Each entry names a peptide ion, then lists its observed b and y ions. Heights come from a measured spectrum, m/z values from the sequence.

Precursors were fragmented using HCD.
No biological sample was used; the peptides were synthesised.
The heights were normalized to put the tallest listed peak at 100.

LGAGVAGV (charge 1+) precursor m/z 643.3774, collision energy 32
118.086 : 8% <y1>
171.113 : 23% <b2>
175.108 : 12% <y2>
242.150 : 24% <b3>
246.145 : 35% <y3>
299.171 : 100% <b4>
345.213 : 10% <y4>
398.240 : 75% <b5>
402.235 : 7% <y5>
469.277 : 34% <b6>
473.272 : 7% <y6>
526.298 : 11% <b7>
530.293 : 6% <y7>

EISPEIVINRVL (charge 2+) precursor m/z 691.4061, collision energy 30
132.102 : 2% <y1>
231.170 : 3% <y2>
243.134 : 32% <b2>
330.166 : 12% <b3>
387.271 : 6% <y3>
427.219 : 15% <b4>
501.314 : 36% <y4>
526.827 : 87% <y9^2>
556.261 : 6% <b5>
570.343 : 20% <y10^2>
614.398 : 66% <y5>
669.345 : 3% <b6>
713.467 : 100% <y6>
768.414 : 3% <b7>
826.551 : 47% <y7>
955.594 : 20% <y8>
1052.646 : 65% <y9>
1139.678 : 40% <y10>

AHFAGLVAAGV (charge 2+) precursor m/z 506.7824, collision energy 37
118.086 : 45% <y1>
175.108 : 97% <y2>
209.103 : 30% <b2>
246.145 : 19% <y3>
317.182 : 4% <y4>
348.695 : 10% <b7^2>
356.172 : 36% <b3>
384.214 : 9% <b8^2>
427.209 : 12% <b4>
484.230 : 29% <b5>
597.314 : 100% <b6>
696.383 : 83% <b7>
767.420 : 49% <b8>
838.457 : 5% <b9>
895.478 : 5% <b10>

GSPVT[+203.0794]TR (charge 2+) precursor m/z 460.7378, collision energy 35
175.119 : 76% <y1>
242.114 : 15% <b3>
580.294 : 100% <y3>
679.362 : 48% <y4>
776.415 : 18% <y5>

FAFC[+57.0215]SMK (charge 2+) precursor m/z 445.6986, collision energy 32
147.113 : 13% <y1>
219.113 : 30% <b2>
278.153 : 16% <y2>
336.646 : 4% <y5^2>
365.185 : 39% <y3>
366.181 : 6% <b3>
525.216 : 43% <y4>
526.212 : 7% <b4>
672.284 : 100% <y5>
743.321 : 74% <y6>

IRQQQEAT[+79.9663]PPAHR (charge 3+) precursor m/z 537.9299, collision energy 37
175.119 : 19% <y1>
240.638 : 11% <y4^2>
263.658 : 8% <b4^2>
270.192 : 7% <b2>
289.164 : 29% <y5^2>
312.178 : 4% <y2>
327.688 : 7% <b5^2>
383.215 : 7% <y3>
392.209 : 7% <b6^2>
398.251 : 6% <b3>
480.268 : 100% <y4>
526.310 : 28% <b4>
577.320 : 55% <y5>
654.368 : 27% <b5>
783.411 : 30% <b6>
854.448 : 11% <b7>

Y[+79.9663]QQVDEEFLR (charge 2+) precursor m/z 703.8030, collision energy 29
175.119 : 12% <y1>
288.203 : 8% <y2>
372.096 : 65% <b2>
435.271 : 15% <y3>
500.154 : 31% <b3>
518.259 : 2% <y8^2>
564.314 : 17% <y4>
582.288 : 1% <y9^2>
599.223 : 9% <b4>
693.357 : 24% <y5>
714.249 : 1% <b5>
808.384 : 100% <y6>
907.452 : 69% <y7>
1035.510 : 87% <y8>